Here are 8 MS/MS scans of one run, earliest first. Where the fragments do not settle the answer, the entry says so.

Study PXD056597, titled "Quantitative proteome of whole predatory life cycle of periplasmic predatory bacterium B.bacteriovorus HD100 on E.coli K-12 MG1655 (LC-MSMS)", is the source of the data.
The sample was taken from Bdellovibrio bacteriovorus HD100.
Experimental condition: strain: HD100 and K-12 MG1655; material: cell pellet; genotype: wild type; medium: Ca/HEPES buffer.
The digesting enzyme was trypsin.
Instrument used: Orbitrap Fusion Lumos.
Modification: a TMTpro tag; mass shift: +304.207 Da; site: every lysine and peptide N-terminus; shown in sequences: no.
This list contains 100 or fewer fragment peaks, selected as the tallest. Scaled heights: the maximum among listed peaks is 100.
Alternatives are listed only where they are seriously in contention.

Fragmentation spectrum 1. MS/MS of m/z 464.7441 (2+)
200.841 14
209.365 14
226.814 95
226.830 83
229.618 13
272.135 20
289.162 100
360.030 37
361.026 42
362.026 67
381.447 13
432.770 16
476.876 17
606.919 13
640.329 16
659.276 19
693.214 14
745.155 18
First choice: unidentified

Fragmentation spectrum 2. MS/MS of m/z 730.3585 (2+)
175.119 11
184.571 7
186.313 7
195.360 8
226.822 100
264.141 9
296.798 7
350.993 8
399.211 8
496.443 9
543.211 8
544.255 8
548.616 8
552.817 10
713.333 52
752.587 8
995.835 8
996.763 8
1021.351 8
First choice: unknown

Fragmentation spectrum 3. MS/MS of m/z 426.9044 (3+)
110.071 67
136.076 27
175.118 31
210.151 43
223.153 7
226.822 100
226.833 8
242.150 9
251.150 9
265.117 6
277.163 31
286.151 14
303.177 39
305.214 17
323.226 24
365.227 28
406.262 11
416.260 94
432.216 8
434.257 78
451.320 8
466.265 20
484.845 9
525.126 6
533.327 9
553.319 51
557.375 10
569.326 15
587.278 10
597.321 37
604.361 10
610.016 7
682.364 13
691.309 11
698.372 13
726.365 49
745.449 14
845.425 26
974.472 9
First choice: no peptide assigned
Some peaks fit a peptide that may have been co-isolated: EYEHLQR, 3+, precursor 426.90. Ions: y1 175.118 | y2 303.177 | y3 416.260 | y4 553.319 | b2 597.321 | y5 682.364 | b3 726.365 | y6 845.425

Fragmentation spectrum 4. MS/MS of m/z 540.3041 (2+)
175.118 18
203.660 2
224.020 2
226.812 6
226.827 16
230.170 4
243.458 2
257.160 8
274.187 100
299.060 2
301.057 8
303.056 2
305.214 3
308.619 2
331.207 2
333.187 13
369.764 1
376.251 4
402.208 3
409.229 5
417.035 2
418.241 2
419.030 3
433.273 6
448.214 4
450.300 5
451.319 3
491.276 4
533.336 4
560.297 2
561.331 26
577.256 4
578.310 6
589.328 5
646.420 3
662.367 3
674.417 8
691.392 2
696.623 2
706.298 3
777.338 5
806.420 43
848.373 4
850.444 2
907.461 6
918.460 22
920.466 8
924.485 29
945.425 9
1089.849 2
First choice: GESLDVR
Confidence: 55%
Explained peaks: y1 175.118 | y2-NH3 257.160 | y2 274.187 | cleaved tag 305.214 | b2 491.276 | b3-H2O 560.297 | b3 578.310 | y5 589.328 | b4 691.392 | b5 806.420

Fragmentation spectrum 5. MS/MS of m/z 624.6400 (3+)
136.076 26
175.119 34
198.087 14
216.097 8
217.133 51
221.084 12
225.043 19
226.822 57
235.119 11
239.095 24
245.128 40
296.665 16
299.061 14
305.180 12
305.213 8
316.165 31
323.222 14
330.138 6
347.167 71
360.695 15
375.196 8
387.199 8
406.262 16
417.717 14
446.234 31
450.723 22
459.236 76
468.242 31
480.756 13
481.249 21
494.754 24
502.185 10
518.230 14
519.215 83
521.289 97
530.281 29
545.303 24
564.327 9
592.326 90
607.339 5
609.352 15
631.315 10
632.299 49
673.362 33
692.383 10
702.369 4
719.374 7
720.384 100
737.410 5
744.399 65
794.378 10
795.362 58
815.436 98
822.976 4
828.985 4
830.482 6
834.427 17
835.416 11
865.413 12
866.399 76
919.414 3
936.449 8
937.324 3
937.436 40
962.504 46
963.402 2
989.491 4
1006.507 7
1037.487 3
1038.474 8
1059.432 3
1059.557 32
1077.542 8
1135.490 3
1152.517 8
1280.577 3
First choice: no reliable match

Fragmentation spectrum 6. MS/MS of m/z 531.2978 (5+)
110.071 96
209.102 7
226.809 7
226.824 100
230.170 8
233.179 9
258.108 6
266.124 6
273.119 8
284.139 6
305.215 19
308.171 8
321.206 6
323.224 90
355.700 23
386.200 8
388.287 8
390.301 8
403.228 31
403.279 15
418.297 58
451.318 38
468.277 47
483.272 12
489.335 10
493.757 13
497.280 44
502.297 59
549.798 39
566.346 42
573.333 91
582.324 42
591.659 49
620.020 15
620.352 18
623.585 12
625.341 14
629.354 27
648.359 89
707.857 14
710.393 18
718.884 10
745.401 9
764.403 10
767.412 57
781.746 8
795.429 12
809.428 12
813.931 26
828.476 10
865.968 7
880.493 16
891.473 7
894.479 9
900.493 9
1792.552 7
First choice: unassigned

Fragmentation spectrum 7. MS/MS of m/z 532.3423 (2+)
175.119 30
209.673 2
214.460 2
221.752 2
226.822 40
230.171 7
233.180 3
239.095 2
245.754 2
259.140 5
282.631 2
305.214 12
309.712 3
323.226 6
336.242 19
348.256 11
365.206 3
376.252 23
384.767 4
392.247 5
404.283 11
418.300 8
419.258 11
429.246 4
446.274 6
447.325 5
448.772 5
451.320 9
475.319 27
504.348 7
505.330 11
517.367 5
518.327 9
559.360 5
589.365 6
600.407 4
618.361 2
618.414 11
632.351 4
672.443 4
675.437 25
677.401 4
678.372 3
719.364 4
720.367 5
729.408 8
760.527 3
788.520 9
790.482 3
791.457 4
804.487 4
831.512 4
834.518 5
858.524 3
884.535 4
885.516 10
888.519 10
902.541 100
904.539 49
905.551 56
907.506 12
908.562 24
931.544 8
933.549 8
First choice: SLIGLTR
Confidence: 90%
Explained peaks: y1 175.119 | y2-NH3 259.140 | cleaved tag 305.214 | b1 392.247 | y4-NH3 429.246 | y4 446.274 | b2 505.330 | y5 559.360 | b3-H2O 600.407 | b3 618.414 | y6 672.443 | b4 675.437 | a5 760.527 | b5 788.520

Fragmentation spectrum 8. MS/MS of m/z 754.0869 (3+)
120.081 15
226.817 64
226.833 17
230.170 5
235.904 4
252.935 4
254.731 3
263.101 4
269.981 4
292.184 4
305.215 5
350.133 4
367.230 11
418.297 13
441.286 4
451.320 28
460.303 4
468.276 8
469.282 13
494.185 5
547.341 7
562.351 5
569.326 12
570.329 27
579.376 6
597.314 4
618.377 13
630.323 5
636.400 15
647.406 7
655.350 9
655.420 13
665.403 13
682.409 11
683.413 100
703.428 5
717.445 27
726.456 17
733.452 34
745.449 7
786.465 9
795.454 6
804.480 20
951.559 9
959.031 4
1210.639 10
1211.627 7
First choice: no confident match